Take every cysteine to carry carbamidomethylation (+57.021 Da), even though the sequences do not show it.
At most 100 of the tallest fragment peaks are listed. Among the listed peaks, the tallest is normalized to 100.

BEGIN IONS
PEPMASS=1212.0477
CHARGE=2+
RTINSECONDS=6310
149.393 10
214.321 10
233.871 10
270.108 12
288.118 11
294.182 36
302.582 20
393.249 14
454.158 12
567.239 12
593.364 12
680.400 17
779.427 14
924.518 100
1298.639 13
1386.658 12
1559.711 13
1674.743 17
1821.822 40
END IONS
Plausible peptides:
  SNGETLFDSSSGDSDPFSSLVFK 90%
Molecular formula: C105H155N25O41; Monoisotopic mass: 2422.0812 Da; Mass error: -0.2 ppm; Matched intensity: 74%; Bond coverage: 9 of 22; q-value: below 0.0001; Organism: Cajanus cajan; Residues the ladder does not order: S1-L6, G12-D15, P16-F17, S19-L20, F22-K23
Peak assignments: 270.108 -> int. GET-18, 288.118 -> int. GET, 294.182 -> y(2), 393.249 -> y(3), 593.364 -> y(5), 680.400 -> y(6), 924.518 -> y(8), 1298.639 -> y(12), 1559.711 -> y(15), 1674.743 -> y(16), 1821.822 -> y(17)

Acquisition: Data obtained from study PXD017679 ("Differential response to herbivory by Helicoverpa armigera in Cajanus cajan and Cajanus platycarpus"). Sample species: Cajanus cajan. Experimental condition: material: leaf. The protease here was trypsin. Mass spectrometer: Q Exactive HF.